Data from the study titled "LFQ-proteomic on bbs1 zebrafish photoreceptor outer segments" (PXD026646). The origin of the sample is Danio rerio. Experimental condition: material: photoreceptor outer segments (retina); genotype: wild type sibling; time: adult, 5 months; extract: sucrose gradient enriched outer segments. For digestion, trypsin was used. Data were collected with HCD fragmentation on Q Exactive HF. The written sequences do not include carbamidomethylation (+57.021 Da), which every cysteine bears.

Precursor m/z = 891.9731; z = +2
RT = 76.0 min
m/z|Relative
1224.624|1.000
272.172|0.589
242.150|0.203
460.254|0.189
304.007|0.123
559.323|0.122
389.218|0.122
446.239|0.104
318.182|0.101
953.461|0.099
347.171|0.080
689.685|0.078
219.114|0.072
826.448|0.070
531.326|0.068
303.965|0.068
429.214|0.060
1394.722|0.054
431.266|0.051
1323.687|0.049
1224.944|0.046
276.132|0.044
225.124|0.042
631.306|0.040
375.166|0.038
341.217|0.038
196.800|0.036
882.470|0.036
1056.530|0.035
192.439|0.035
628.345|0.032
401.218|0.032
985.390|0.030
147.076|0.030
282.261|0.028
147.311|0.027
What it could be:
1. IQFAVPATEPTQLDPR	99%
Share of listed intensity explained: 77%; Bond coverage: 8 of 15; Source protein: Protein phosphatase 1 regulatory subunit 1B (ppp1r1b, E7F7T1); Protein's organism: Danio rerio; Observed mass: 1781.932 Da
Ion assignments: y2 (272.17), y5 (628.35), y7 (826.45), y9 (1056.53), y11 (1224.62), y12 (1323.69), y13 (1394.72), b2 (242.15), b3 (389.22), b4 (460.25), b5 (559.32), b2-NH3 (225.12), a5 (531.33), internal FA (219.11), internal QF (276.13), internal FAV (318.18), internal QFA (347.17), internal QFAV (446.24)